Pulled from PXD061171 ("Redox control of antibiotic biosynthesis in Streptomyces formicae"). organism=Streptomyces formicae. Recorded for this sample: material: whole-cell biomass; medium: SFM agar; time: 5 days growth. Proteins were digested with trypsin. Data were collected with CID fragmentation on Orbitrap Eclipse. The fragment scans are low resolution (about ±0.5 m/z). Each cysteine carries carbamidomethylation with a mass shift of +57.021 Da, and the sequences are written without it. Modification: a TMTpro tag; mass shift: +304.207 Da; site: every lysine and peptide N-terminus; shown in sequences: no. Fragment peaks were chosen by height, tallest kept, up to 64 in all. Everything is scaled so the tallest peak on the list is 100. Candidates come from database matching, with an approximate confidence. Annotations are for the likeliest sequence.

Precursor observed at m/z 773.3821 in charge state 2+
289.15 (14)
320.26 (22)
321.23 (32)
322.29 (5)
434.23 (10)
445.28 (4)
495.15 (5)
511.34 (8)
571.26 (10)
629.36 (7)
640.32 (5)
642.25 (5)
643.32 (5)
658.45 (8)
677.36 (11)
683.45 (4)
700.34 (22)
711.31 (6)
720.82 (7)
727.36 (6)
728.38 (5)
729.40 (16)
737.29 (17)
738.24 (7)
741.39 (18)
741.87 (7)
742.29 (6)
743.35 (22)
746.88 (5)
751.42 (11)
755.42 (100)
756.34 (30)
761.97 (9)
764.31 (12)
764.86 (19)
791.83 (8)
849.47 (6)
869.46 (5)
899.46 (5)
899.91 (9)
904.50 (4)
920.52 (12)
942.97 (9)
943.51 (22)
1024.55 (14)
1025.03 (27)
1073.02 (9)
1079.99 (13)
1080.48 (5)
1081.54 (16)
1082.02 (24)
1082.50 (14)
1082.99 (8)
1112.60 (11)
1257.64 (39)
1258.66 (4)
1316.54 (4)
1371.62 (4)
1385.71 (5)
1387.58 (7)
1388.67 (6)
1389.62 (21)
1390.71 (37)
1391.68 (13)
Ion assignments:
mz,ion
289.15,y3
642.25,y6
756.34,y7
869.46,y8
1112.60,y10
434.23,b1
677.36,b3
904.50,b5
1257.64,b8
1371.62,b10
764.31,precursor-18^2+
1258.66,b8 13C
Peptide call: ENEINTHDGGR
Match confidence: near certain
Modified residues: only the fixed ones | Chemical formula: C56[13C]7H101N19[15N]2O24 | Precursor mass error: -0.5 ppm | Matched intensity: 18% | Protein: Glyoxalase/Bleomycin resistance protein/dioxygenase domain (KY5_5086c, A0A291QF46) | Position in protein: 95-105 | Species: Streptomyces formicae